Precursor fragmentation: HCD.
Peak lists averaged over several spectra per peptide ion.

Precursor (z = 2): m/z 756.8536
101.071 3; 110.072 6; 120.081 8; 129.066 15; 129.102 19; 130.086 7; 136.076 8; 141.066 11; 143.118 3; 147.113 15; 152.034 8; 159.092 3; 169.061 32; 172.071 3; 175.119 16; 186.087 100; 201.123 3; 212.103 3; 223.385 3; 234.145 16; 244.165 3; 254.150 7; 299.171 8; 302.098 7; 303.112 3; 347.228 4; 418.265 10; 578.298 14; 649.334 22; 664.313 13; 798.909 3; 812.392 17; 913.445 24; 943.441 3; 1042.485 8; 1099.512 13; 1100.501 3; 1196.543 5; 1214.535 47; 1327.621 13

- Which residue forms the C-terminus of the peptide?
  K, lysine.

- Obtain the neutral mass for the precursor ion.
  Take the m/z, subtract 1.00728, multiply what remains by 2, and you get 1511.693 Da.

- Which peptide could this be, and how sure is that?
  GQLN[Deamidated]GETYAC[Carbamidomethyl]ALSK [very strong, 99%]

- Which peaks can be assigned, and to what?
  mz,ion
186.087,b2
1214.535,y11
169.061,b2-NH3
913.445,y8
649.334,y6
129.102,y1-H2O
812.392,y7
234.145,y2
147.113,y1
578.298,y5
1099.512,y10
664.313,y12 2+
1327.621,y12
418.265,y4
299.171,b3
1042.485,y9
136.076,Imm-Y
130.086,y1-NH3
302.098,int. N[Deamidated]GE
347.228,y3
303.112,int. AC[Carbamidomethyl]A
101.071,Imm-Q
1100.501,y10 isotope
201.123,int. LS

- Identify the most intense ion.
  m/z: 186.087 | Ion: b2 | Description: the first 2 residues (GQ), charge 1+

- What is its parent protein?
  Asparagine--tRNA ligase (asnS, P0A8M0), residues 212 to 225.

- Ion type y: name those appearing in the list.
  y1, y2, y3, y4, y5, y6, y7, y8, y9, y10, y11 and y12.

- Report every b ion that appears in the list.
  b2 and b3.